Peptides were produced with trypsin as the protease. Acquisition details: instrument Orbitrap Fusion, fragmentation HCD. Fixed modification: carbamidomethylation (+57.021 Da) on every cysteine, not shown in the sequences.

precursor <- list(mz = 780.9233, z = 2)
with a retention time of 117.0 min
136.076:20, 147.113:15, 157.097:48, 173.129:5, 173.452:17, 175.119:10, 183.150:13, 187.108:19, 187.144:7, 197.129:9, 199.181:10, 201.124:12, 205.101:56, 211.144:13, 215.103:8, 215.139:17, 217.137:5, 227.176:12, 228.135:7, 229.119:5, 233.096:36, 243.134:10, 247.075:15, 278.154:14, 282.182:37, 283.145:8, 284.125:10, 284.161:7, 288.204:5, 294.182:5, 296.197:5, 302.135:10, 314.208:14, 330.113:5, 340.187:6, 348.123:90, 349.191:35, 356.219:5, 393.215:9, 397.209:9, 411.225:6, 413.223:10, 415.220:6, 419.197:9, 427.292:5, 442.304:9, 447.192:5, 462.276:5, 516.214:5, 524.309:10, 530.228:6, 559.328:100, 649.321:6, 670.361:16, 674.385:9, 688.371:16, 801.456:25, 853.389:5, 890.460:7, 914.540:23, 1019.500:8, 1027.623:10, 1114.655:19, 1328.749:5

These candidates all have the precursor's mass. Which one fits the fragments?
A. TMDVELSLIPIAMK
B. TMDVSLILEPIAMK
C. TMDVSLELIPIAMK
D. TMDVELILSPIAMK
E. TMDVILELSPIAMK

B

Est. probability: 0.99
Identified fragments: 147.11 y1; 173.13 internal SL-CO; 183.15 internal PI-CO; 187.11 internal VS; 199.18 internal LI-CO; 201.12 internal SL; 205.10 a2; 211.14 internal PI; 215.10 internal DV; 215.14 internal LE-CO; 227.18 internal LI; 233.10 b2; 243.13 internal LE; 247.08 internal MD; 278.15 y2; 282.18 internal PIA; 284.13 internal DVS-H2O; 296.20 internal SLI-H2O; 302.14 internal DVS; 314.21 internal SLI; 330.11 b3-H2O; 340.19 internal LEP; 348.12 b3; 349.19 y3; 356.22 internal ILE; 411.23 internal EPIA; 413.22 internal PIAM; 415.22 internal DVSL; 419.20 a4; 427.29 internal SLIL; 447.19 b4; 462.28 y4; 516.21 b5-H2O; 559.33 y5; 670.36 y6-H2O; 688.37 y6; 801.46 y7; 914.54 y8; 1027.62 y9; 1114.66 y10; 1328.75 y12